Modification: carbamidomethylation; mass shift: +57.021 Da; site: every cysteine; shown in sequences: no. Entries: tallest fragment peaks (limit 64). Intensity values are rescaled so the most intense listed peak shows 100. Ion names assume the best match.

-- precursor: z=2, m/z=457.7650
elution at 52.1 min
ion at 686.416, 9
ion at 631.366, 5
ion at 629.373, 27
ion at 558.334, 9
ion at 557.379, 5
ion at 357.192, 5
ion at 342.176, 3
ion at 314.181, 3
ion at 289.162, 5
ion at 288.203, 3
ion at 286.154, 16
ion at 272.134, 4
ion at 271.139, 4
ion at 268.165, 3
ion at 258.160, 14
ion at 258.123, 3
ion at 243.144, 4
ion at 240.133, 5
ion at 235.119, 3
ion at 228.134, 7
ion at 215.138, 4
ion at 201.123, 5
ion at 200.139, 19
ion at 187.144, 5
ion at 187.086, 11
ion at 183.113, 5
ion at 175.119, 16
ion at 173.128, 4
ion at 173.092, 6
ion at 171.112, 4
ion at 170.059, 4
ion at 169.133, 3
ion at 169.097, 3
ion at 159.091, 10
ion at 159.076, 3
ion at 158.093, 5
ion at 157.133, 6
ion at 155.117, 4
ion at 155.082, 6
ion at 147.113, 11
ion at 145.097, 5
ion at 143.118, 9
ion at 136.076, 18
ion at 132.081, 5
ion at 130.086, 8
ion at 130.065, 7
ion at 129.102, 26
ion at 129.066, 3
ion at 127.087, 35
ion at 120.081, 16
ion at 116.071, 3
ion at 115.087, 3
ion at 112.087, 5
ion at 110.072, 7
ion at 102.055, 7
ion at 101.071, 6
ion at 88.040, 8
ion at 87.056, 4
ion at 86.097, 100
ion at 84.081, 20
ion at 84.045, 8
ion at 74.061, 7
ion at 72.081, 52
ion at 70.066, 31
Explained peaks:
ion	m/z
y1 +R	175.119
y3 +GG	289.162
y6 +VGI	558.334
y7 +A	629.373
b2 +VW	286.154
b3 +A	357.192
y1-NH3	158.093
y3-NH3	272.134
a2	258.160
AVG internal	228.134
imm. V	72.081
imm. L/I	86.097
imm. R-NH3	112.087
imm. W	159.091
Leading candidate: VWAVGIGGR - 98%
Modified residues: none | Molecular formula: C42H67N13O10 | Mass error: +2.3 ppm | Share of listed intensity explained: 42% | Cleavages seen: 4 of 8 | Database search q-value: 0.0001 | Protein: Guanine nucleotide-binding protein subunit beta-like protein (PANT1444_LOCUS20531, A0A7S0I4M9) | Protein's organism: Phaeocystis antarctica

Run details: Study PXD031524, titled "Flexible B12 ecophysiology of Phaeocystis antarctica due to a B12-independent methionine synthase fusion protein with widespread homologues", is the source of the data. The sample under study is from Phaeocystis antarctica. Digestion enzyme: trypsin. Note that the instrument was Q Exactive.